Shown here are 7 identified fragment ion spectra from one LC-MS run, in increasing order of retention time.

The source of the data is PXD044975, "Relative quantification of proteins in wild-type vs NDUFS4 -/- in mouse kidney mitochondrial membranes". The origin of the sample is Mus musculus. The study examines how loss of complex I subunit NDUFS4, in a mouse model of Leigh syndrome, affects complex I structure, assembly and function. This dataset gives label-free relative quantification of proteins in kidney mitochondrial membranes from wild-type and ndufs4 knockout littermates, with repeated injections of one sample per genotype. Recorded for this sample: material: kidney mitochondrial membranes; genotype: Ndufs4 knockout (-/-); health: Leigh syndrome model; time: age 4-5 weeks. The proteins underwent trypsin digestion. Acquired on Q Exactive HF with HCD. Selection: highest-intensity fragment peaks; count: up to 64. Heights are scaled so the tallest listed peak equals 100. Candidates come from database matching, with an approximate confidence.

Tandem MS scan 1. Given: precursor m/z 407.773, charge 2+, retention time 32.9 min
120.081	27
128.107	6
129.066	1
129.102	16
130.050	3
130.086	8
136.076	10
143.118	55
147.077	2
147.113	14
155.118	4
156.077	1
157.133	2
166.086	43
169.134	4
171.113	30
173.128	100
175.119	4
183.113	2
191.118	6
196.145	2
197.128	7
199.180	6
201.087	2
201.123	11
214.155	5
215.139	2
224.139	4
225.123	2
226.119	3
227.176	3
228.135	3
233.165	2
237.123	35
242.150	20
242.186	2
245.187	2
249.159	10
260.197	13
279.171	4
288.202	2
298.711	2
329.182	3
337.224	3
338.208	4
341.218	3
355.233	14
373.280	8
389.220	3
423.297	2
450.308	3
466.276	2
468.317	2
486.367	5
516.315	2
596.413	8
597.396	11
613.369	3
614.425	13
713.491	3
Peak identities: 147.113 (y1 +K) | 260.197 (y2 +I) | 373.280 (y3 +L) | 486.367 (y4 +L) | 614.425 (y5 +Q) | 713.491 (y6 +V) | 201.123 (b2 +TV) | 329.182 (b3 +Q) | 129.102 (y1-18) | 130.086 (y1-17) | 242.186 (y2-18) | 597.396 (y5-17) | 183.113 (b2-18) | 173.128 (a2) | 341.218 (internal-VQL) | 355.233 (internal-QLL) | 468.317 (internal-QLLI)
ID: TVQLLIK
Posterior probability: 0.99
Modifications: none; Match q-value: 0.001; Measured neutral mass: 813.531 Da

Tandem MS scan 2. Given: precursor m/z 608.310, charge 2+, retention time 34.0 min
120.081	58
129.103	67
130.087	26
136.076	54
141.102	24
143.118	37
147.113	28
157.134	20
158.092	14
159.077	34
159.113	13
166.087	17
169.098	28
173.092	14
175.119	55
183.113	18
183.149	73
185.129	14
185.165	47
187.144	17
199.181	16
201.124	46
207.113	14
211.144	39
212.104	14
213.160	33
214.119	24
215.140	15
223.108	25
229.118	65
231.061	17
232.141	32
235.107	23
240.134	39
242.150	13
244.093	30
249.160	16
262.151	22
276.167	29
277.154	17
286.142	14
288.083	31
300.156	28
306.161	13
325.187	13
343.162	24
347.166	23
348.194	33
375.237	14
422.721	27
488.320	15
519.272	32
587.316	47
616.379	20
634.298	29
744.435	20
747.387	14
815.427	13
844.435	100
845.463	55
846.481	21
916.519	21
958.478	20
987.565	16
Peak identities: 175.119 (y1 +R) | 306.161 (y2 +M) | 519.272 (y4 +VN) | 634.298 (y5 +D) | 747.387 (y6 +I) | 844.435 (y7 +P) | 422.721 (y7^2) | 958.478 (y8 +N) | 159.077 (b2 +AS) | 158.092 (y1-17) | 240.134 (b3-18) | 325.187 (internal-NPI)
ID: ASVNPIDVNMR
Posterior probability: 0.99
Modifications: none; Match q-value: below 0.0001; Species: Mus musculus; Measured neutral mass: 1214.605 Da

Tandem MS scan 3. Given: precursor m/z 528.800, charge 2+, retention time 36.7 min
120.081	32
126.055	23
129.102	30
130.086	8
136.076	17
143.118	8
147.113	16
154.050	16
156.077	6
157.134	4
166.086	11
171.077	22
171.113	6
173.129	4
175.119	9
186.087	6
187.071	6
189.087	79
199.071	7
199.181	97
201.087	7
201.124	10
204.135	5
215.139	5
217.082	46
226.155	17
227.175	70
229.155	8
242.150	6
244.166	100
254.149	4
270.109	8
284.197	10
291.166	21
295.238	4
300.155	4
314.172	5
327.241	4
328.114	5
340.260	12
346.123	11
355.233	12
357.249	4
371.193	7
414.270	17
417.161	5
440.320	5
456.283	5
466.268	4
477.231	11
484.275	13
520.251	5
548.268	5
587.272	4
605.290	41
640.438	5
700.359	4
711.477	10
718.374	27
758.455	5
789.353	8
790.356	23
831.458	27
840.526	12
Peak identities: 147.113 (y1 +K) | 244.166 (y2 +P) | 357.249 (y3 +I) | 414.270 (y4 +G) | 640.438 (y6 +LI) | 711.477 (y7 +A) | 840.526 (y8 +E) | 217.082 (b2 +SE) | 346.123 (b3 +E) | 417.161 (b4 +A) | 129.102 (y1-18) | 130.086 (y1-17) | 226.155 (y2-18) | 199.071 (b2-18) | 328.114 (b3-18) | 189.087 (a2) | 284.197 (internal-LIG) | 314.172 (internal-EAL) | 355.233 (internal-ALIG)
ID: SEEALIGIPK
Posterior probability: 0.99
Modifications: none; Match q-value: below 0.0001; Species: Mus musculus; Measured neutral mass: 1055.585 Da

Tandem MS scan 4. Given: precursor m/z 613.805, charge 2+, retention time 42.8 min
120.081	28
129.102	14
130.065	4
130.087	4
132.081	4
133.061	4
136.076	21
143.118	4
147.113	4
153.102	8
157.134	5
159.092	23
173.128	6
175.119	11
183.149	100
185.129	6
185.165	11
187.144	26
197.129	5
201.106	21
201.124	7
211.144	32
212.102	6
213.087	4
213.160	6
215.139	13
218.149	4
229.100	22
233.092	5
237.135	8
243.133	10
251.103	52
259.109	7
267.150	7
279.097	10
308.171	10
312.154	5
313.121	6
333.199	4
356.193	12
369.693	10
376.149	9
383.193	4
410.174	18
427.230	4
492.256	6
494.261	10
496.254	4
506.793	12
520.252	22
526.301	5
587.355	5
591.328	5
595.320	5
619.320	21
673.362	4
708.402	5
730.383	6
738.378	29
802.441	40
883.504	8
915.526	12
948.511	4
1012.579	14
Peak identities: 356.193 (y3 +HVT) | 427.230 (y4 +A) | 526.301 (y5 +V) | 738.378 (y7 +PD) | 369.693 (y7^2) | 948.511 (y9 +PL) | 279.097 (b2 +DY) | 376.149 (b3 +P) | 201.124 (y2-18) | 251.103 (a2) | 308.171 (internal-VAH) | 312.154 (internal-PDV) | 383.193 (internal-PDVA) | 520.252 (internal-PDVAH) | 619.320 (internal-PDVAHV) | 136.076 (immonium Y)
ID: DYPLPDVAHVT
Posterior probability: 0.85
Modifications: none; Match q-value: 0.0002; Species: Mus musculus; Measured neutral mass: 1225.595 Da

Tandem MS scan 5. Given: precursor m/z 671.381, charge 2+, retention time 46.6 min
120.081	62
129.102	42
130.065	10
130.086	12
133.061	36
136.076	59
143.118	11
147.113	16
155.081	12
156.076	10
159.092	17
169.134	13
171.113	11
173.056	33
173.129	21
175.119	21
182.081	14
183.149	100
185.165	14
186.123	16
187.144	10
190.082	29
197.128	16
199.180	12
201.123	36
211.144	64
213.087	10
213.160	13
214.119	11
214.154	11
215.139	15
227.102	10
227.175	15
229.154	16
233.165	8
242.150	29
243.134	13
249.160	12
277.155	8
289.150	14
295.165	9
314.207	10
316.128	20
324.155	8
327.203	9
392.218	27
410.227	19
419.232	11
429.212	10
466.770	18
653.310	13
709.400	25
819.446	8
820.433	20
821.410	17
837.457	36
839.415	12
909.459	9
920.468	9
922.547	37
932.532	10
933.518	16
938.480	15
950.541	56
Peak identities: 182.081 (y1 +Y) | 295.165 (y2 +I) | 392.218 (y3 +P) | 242.150 (b2 +QL) | 709.400 (b6) | 837.457 (b7 +Q) | 419.232 (b7^2) | 950.541 (b8 +L) | 277.155 (y2-18) | 819.446 (b7-18) | 820.433 (b7-17) | 410.227 (b7-18^2) | 932.532 (b8-18) | 933.518 (b8-17) | 466.770 (b8-18^2) | 214.154 (a2) | 922.547 (a8) | 136.076 (immonium Y)
ID: QLVRPDQLPIY
Posterior probability: 0.99
Modifications: none; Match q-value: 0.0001; Species: Mus musculus; Measured neutral mass: 1340.747 Da

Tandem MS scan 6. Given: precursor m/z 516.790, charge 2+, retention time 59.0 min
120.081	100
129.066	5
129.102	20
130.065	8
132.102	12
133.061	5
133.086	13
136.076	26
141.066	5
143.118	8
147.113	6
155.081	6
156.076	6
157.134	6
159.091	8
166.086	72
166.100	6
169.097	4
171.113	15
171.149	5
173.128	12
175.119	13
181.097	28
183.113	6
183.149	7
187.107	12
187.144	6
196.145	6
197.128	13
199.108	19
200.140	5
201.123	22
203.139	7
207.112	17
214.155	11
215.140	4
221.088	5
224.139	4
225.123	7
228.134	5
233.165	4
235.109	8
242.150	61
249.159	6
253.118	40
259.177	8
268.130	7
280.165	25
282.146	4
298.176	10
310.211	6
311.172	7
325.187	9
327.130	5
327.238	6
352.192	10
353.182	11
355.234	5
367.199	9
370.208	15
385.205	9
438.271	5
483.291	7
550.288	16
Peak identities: 166.086 (y1 +F) | 253.118 (y2 +S) | 550.288 (y5 +PTV) | 129.066 (b2 +GA) | 242.150 (b3 +I) | 370.208 (b4 +Q) | 483.291 (b5 +I) | 235.109 (y2-18) | 224.139 (b3-18) | 353.182 (b4-17) | 214.155 (a3) | 169.097 (internal-VS-18) | 171.113 (internal-PT-28) | 173.128 (internal-TV-28) | 181.097 (internal-PT-18) | 183.113 (internal-TV-18) | 187.107 (internal-VS) | 199.108 (internal-PT) | 201.123 (internal-TV) | 280.165 (internal-PTV-18) | 298.176 (internal-PTV) | 355.234 (internal-IQI) | 385.205 (internal-PTVS) | 120.081 (immonium F)
ID: GAIQIPTVSF
Posterior probability: 0.99
Modifications: none; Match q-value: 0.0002; Species: Mus musculus; Measured neutral mass: 1031.565 Da

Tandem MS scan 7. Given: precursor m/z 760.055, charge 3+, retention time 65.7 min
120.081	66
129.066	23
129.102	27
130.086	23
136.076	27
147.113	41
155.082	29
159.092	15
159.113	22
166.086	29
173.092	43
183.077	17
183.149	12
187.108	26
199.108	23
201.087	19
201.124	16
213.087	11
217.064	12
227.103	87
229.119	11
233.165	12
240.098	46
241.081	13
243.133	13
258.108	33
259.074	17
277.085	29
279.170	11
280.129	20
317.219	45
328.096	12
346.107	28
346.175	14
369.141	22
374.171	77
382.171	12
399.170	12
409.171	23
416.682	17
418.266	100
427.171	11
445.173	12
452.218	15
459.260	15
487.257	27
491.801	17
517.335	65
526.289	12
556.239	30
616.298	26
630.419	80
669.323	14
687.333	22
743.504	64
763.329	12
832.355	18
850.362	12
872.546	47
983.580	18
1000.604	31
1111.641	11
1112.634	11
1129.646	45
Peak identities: 147.113 (y1 +K) | 317.219 (y3 +GI) | 159.113 (y3^2) | 418.266 (y4 +T) | 517.335 (y5 +V) | 630.419 (y6 +L) | 743.504 (y7 +I) | 872.546 (y8 +E) | 1000.604 (y9 +Q) | 1129.646 (y10 +E) | 201.087 (b2 +EA) | 687.333 (b6) | 129.102 (y1-18) | 130.086 (y1-17) | 201.124 (y4-17^2) | 983.580 (y9-17) | 491.801 (y9-18^2) | 1111.641 (y10-18) | 183.077 (b2-18) | 280.129 (b3-18) | 409.171 (b4-18) | 556.239 (b5-18) | 669.323 (b6-18) | 173.092 (a2) | 187.108 (internal-SV) | 199.108 (internal-PE-28) | 227.103 (internal-PE) | 229.119 (internal-VE) | 240.098 (internal-EQ-18) | 243.133 (internal-IE) | 258.108 (internal-EQ) | 259.074 (internal-EM(ox)-18) | 277.085 (internal-EM(ox)) | 374.171 (internal-PEF) | 487.257 (internal-PEFI) | 616.298 (internal-PEFIE) | 763.329 (internal-PEFIEM(ox)) | 120.081 (immonium F)
ID: EAPEFIEM(ox)SVEQEILVTGIK
Posterior probability: 0.99
Modifications: oxidation on M8; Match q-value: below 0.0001; Species: Mus musculus; Measured neutral mass: 2277.143 Da